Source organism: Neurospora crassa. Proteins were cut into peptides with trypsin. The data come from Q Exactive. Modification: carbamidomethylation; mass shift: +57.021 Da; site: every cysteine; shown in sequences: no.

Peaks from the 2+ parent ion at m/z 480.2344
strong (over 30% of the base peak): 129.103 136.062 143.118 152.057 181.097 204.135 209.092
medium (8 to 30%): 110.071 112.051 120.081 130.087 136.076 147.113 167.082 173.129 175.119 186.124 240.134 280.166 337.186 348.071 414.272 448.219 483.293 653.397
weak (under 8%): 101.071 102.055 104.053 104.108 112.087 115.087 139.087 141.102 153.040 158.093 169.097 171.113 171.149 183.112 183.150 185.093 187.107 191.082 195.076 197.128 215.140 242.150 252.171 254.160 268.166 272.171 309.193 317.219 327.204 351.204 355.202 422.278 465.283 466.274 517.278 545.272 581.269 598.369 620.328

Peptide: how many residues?
The peptide has 9 residues.

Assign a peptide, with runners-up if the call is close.
[Gln->pyro-Glu]-QPGIS[Phospho]PIGK
Probability: 99%
Competing matches: none close

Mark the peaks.
- 101.07: imm Q
- 129.10: y1-H2O
- 130.09: y1-NH3
- 147.11: y1
- 181.10: a2
- 186.12: y2-H2O
- 187.11: y2-NH3
- 191.08: b2-H2O
- 204.14: y2
- 209.09: b2
- 242.15: y5-H3PO4++
- 268.17: internal PGI
- 317.22: y3
- 327.20: y7-H3PO4++
- 414.27: y4
- 448.22: b5-H3PO4
- 483.29: y5-H3PO4
- 545.27: b6-H3PO4
- 581.27: y5
- 653.40: y7-H3PO4